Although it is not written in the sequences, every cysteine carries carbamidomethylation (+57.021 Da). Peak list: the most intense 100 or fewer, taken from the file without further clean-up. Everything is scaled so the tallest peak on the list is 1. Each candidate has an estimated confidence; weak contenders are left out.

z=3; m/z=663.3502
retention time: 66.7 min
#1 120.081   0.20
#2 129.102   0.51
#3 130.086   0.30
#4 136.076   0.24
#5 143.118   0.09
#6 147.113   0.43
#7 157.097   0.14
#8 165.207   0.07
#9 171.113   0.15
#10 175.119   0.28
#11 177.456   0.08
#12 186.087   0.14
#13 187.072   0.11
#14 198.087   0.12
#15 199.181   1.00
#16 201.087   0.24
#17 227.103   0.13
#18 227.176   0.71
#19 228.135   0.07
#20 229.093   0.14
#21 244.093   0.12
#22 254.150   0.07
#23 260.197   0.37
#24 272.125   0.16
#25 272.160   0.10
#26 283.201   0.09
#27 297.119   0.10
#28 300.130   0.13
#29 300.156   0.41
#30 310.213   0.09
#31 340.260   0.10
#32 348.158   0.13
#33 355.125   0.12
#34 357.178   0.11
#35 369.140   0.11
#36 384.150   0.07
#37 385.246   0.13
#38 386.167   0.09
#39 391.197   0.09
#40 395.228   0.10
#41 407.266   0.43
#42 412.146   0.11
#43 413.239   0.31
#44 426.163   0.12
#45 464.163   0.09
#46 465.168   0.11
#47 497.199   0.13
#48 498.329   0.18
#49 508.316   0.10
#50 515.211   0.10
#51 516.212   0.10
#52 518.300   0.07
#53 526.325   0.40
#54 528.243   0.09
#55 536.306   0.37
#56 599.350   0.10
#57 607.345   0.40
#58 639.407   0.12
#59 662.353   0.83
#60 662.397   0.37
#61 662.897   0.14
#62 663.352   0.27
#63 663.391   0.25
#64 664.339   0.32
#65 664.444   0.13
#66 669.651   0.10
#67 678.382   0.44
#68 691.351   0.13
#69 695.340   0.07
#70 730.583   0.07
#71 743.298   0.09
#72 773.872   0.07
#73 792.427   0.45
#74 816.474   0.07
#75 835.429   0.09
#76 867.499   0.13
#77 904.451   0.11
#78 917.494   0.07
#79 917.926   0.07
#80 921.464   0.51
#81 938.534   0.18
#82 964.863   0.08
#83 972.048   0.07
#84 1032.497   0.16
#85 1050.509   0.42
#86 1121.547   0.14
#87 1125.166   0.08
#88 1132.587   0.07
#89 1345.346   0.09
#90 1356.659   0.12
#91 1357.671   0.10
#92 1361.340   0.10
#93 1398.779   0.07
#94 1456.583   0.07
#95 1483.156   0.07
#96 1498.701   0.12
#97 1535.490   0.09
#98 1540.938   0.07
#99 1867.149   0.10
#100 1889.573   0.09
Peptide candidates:
1. ILIGEIGGNAEENAAEFLK - 99%
Modifications: none
Formula: C88H142N22O30
Explained intensity: 59%
Cleavages seen: 14 of 18
Taxon: Homo sapiens
Observed mass: 1987.029 Da
Labelled peaks: imm. F 120.081 | y1-H2O 129.102 | y1-NH3 130.086 | IG-CO internal 143.118 | y1 147.113 | IG internal 171.113 | NA internal 186.087 | GE internal 187.072 | a2 199.181 | AE internal 201.087 | b2 227.176 | IGG internal 228.135 | GGN internal 229.093 | EN internal 244.093 | y2 260.197 | AAE internal 272.125 | GGNA internal 300.130 | IGE internal 300.156 | b3 340.260 | AEF internal 348.158 | GEIG internal 357.178 | ENAA internal 386.167 | y3 407.266 | LIGE internal 413.239 | a5 498.329 | b5-H2O 508.316 | y4-H2O 518.300 | b5 526.325 | y4 536.306 | y5 607.345 | b6 639.407 | p 3+ 663.352 | y6 678.382 | y7 792.427 | b9 867.499 | y8 921.464 | b10 938.534 | y9-H2O 1032.497 | y9 1050.509 | y10 1121.547

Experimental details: Origin (species): Homo sapiens. Sample conditions: clinical group: histologically normal; time: adult; material: CD4+ T cells; extract: basic reversed-phase peptide fractionation; method: basic reversed-phase fractionation, LTQ Orbitrap Elite; fraction: 21. MS/MS fragmentation: HCD.